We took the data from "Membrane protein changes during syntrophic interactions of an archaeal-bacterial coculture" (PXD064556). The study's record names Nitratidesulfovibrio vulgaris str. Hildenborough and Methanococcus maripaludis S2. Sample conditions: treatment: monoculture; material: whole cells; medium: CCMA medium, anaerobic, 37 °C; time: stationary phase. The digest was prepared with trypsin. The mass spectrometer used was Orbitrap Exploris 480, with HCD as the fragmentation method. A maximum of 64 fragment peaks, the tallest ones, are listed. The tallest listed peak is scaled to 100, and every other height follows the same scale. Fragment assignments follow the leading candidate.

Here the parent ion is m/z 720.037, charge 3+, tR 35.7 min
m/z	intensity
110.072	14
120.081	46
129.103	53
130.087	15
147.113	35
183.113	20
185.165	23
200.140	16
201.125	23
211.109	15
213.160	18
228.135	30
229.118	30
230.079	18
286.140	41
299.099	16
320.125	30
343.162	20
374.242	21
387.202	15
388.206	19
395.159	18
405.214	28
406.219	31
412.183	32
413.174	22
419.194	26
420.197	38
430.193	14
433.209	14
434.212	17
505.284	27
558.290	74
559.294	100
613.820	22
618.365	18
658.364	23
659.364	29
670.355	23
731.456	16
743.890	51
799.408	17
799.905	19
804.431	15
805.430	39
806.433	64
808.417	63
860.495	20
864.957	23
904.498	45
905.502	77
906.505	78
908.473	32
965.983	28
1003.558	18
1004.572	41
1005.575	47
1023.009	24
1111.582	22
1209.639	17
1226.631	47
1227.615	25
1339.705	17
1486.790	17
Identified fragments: y(1) 147.113, y(3) 374.242, y(4) 505.284, y(5) 618.365, y(6) 731.456, y(7) 860.495, y(9) 1111.582, y(10) 1226.631, y(10)++ 613.820, y(11) 1339.705, y(11)++ 670.355, y(12) 1486.790, y(12)++ 743.890, y(13)++ 808.417, y(14)++ 864.957, y(15)++ 908.473, y(16)++ 965.983, y(17)++ 1023.009, b(2) 228.135, b(3) 343.162, b(4) 430.193, y(1)-H2O 129.103, y(1)-NH3 130.087, y(13)-H2O++ 799.408, y(13)-NH3++ 799.905, b(2)-NH3 211.109, b(4)-H2O 412.183, b(4)-NH3 413.174, a(2) 200.140, Imm-H 110.072, Imm-F 120.081
First choice: INDSIEFIDNHEILMNIK
Assignment confidence: toss-up, 50%
Other candidates: LNDSIEFIDNHEILMNIK - toss-up, 50%
Neutral mass: 2157.089 Da